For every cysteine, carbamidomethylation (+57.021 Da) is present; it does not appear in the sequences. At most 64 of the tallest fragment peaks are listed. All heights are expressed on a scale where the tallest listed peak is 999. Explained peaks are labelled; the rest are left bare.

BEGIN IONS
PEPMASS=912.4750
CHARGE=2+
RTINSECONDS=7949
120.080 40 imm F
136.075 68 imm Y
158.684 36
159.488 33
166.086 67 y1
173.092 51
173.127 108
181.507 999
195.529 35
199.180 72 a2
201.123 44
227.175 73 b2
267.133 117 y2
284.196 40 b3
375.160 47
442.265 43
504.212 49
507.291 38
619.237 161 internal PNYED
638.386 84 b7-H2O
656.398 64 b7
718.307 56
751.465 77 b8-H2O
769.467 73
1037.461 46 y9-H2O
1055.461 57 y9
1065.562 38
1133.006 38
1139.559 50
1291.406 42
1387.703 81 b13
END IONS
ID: LIGLSATLPNYEDVATF
Chance of being right: 0.90
Elemental formula: C84H130N18O27
Error: +0.1 ppm
Backbone bonds with an ion: 7 of 16
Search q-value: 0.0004
Protein's organism: Homo sapiens
Neutral mass: 1822.935 Da
Specificity: one end was not made by the enzyme

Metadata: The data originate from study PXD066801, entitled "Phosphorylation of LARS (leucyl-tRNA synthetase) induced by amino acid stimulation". Material from Homo sapiens was analysed. Sample conditions: strain: HEK293T; material: cells; genotype: overexpression of FLAG-tagged LARS; extract: anti-FLAG affinity purification, in-gel digest of LARS band. Digested with trypsin. Instrument | Orbitrap Eclipse.